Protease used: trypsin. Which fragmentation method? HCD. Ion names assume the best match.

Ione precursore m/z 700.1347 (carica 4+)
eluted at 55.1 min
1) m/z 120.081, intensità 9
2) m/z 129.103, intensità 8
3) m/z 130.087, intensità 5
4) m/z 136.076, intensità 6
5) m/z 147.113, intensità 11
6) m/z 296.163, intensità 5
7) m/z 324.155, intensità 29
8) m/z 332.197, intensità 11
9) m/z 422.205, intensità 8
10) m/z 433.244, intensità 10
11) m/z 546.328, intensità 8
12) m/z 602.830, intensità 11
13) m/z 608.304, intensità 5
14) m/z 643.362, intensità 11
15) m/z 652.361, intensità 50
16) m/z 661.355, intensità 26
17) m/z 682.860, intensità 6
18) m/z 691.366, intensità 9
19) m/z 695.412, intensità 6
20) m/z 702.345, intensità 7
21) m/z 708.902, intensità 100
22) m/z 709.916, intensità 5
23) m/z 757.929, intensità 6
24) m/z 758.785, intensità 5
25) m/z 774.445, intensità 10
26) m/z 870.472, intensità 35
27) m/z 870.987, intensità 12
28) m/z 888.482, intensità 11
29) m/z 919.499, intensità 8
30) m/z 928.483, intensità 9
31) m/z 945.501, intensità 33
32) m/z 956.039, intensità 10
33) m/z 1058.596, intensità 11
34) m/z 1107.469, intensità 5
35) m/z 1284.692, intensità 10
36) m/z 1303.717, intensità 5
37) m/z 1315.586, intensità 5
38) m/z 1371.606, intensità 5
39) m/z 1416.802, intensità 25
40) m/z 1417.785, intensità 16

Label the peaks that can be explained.
| m/z | ion |
|---|---|
| 147.113 | y1 +K |
| 332.197 | y3 +GQ |
| 433.244 | y4 +T |
| 546.328 | y5 +L |
| 661.355 | y6 +D |
| 774.445 | y7 +L |
| 888.482 | y8 +N |
| 945.501 | y9 +G |
| 1058.596 | y10 +L |
| 1284.692 | y12 +PE |
| 691.366 | y13^2 +P |
| 422.205 | b3 +(+42.01)-ELH |
| 602.830 | b10^2 |
| 1303.717 | b11 +V |
| 652.361 | b11^2 |
| 1416.802 | b12 +L |
| 708.902 | b12^2 |
| 870.472 | b15^2 +PPE |
| 129.103 | y1-H2O |
| 130.087 | y1-NH3 |
| 928.483 | y9-NH3 |
| 682.860 | y13-NH3^2 |
| 702.345 | b6-H2O |
| 643.362 | b11-H2O^2 |
| 324.155 | internal PPE |
| 608.304 | internal PPELGN |

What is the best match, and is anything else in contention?
(+42.01)-ELHIQGNRLTVLPPELGNLDLTGQK - high, 99%

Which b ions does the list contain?
b3, b10, b11, b12 and b15.

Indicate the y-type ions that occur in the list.
y1, y3, y4, y5, y6, y7, y8, y9, y10, y12 and y13.

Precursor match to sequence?
A theoretical m/z of 700.1356 puts the error at -1.3 ppm.